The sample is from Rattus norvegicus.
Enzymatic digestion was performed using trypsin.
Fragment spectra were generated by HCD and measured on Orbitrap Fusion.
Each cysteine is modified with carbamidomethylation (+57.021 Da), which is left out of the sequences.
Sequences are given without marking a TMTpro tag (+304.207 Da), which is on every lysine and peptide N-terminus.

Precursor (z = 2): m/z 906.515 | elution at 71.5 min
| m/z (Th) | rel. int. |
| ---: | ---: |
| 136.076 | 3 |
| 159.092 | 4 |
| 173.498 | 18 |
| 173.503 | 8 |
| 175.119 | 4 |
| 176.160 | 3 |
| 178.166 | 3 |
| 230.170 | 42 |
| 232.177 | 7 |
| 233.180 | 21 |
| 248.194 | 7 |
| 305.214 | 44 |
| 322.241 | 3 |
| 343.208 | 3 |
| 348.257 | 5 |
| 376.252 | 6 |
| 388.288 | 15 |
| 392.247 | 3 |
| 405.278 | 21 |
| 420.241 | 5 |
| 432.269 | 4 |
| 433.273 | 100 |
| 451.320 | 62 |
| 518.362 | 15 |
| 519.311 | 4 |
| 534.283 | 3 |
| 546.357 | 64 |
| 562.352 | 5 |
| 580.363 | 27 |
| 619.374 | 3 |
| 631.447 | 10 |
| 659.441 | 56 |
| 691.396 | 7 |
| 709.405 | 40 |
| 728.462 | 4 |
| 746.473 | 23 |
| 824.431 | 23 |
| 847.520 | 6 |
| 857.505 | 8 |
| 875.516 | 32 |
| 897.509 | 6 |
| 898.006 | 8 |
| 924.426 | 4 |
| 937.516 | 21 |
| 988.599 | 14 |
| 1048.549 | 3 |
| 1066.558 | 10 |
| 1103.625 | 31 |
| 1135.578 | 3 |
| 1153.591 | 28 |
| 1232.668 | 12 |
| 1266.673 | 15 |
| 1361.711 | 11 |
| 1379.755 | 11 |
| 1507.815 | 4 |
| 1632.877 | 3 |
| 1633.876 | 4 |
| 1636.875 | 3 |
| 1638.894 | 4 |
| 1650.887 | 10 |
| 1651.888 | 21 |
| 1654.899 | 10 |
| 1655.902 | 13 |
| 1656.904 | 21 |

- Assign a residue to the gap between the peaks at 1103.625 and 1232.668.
  Between the peaks lies a gap of 129.043, matching glutamate (E), for which the residue mass is 129.043.

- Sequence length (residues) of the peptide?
  Residues: 10.

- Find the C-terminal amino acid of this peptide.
  The residue is lysine (K).

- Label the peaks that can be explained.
  tag ion 305.214
a1 405.278
b1 433.273
y1 451.320
a2 518.362
b2 546.357
y2-H2O 562.352
y2 580.363
a3 631.447
b3 659.441
y3-H2O 691.396
y3 709.405
b4-H2O 728.462
b4 746.473
y4 824.431
a5 847.520
b5-H2O 857.505
b5 875.516
precursor-H2O(2+) 897.509
precursor-NH3(2+) 898.006
y5 937.516
b6 988.599
y6-H2O 1048.549
y6 1066.558
b7 1103.625
y7-H2O 1135.578
y7 1153.591
b8 1232.668
y8 1266.673
b9 1361.711
y9 1379.755

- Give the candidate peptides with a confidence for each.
  QLLSELDEEK - 99%

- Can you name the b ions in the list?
  b1, b2, b3, b4, b5, b6, b7, b8 and b9.

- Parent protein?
  SH3 domain-containing kinase-binding protein 1 (Sh3kbp1, Q925Q9), residues 680 to 689.

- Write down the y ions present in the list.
  y1, y2, y3, y4, y5, y6, y7, y8 and y9.